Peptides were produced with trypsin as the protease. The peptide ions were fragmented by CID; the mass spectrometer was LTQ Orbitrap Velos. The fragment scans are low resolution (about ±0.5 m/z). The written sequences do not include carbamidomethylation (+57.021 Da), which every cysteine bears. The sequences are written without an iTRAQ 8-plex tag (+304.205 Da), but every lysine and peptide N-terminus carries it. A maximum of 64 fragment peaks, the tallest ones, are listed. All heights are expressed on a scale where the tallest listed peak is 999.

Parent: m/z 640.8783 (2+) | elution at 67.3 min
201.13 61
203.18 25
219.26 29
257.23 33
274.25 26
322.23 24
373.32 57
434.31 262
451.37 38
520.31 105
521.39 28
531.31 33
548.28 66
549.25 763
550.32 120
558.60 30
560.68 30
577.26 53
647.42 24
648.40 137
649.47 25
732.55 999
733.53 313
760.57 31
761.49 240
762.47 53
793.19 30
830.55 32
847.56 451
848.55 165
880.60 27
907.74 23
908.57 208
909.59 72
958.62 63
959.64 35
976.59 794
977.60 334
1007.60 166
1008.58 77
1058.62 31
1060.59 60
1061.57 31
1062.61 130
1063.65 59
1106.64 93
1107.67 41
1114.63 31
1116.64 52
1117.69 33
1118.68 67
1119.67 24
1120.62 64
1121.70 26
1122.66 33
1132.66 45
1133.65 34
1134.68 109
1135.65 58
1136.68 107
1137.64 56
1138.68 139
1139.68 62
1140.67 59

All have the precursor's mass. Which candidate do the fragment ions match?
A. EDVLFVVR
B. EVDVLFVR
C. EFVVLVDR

Select A (EDVLFVVR).

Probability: 0.99
Annotated peaks: 257.23 y2-17, 274.25 y2, 373.32 y3, 434.31 b1, 520.31 y4, 531.31 b2-18, 549.25 b2, 550.32 b2+i, 648.40 b3, 649.47 b3+i, 732.55 y6, 733.53 y6+i, 761.49 b4, 762.47 b4+i, 830.55 y7-17, 847.56 y7, 848.55 y7+i, 880.60 a5, 908.57 b5, 909.59 b5+i, 1007.60 b6, 1008.58 b6+i, 1106.64 b7, 1107.67 b7+i